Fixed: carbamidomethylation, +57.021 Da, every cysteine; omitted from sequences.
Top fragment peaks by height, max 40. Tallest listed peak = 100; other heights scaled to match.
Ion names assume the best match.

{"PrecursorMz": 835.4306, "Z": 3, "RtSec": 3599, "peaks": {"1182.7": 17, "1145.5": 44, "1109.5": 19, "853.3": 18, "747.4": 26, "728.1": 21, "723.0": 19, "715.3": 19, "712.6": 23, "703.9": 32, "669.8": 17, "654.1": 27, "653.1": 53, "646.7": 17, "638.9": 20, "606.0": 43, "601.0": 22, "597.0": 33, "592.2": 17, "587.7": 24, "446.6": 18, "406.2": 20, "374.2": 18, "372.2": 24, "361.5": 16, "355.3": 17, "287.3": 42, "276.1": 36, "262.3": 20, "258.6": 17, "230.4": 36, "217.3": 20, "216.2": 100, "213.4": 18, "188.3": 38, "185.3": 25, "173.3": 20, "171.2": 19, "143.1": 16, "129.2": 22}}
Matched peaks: 262.3 -> y2 +DK, 361.5 -> y3 +V, 853.3 -> y7, 1109.5 -> y19^2+, 216.2 -> b2 +NT, 287.3 -> b3 +A, 712.6 -> b13^2+, 129.2 -> y1-18, 188.3 -> a2, 653.1 -> b12-18^2+ or y5
Assignment: NTALETLHQNSITQVSIYEVDK selected as M+1 (0.45); NTALETLHQNSITQ[Deamidated]VSIYEVDK (0.15); other (0.40)
Observed mass: 2503.270 Da (M+1 peak)

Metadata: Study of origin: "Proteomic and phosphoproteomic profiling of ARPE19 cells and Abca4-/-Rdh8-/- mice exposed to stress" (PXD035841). Organisms in this study: Homo sapiens and Mus musculus. Recorded for this sample: genotype: Abca4-/-Rdh8-/- double knockout; material: retina. For digestion, trypsin was used. Mass spectrometer: Orbitrap Fusion Lumos. Fragmentation method: HCD. Low-resolution MS/MS; allow 0.5 m/z on fragment masses.